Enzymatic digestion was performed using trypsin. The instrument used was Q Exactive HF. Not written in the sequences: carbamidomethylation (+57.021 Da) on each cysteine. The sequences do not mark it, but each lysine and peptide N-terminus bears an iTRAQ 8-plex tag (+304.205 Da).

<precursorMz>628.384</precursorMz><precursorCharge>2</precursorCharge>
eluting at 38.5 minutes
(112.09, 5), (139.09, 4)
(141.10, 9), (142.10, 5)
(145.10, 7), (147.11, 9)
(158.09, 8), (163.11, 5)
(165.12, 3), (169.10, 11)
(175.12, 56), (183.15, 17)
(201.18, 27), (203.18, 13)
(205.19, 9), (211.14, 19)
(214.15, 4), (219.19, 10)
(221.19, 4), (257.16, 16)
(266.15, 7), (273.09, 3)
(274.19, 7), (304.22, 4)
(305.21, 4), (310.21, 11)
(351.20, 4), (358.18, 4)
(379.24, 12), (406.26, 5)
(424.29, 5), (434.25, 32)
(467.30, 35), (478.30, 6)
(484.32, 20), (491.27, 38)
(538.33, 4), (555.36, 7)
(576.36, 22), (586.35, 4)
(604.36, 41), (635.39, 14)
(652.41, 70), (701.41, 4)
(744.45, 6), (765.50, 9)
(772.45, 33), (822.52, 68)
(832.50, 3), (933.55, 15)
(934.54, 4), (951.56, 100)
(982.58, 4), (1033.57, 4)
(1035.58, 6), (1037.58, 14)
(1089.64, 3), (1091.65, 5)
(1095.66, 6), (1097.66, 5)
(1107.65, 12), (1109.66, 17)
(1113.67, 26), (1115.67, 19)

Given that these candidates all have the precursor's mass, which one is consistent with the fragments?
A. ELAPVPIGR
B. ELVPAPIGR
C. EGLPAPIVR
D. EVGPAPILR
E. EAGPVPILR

C, namely EGLPAPIVR.

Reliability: 0.99
Fragment ions: 175.12 y1+; 274.19 y2+; 484.32 y4+; 555.36 y5+; 652.41 y6+; 765.50 y7+; 822.52 y8+; 434.25 b1+; 491.27 b2+; 604.36 b3+; 701.41 b4+; 772.45 b5+; 982.58 b7+; 158.09 y1-NH3+; 257.16 y2-NH3+; 467.30 y4-NH3+; 538.33 y5-NH3+; 635.39 y6-NH3+; 586.35 b3-H2O+; 406.26 a1+; 576.36 a3+; 744.45 a5+; 141.10 PA-CO internal; 169.10 PA internal; 183.15 LP-CO internal; 211.14 LP internal; 266.15 PAP internal; 310.21 PIV internal; 379.24 LPAP internal; 478.30 PAPIV internal; 112.09 immonium R-NH3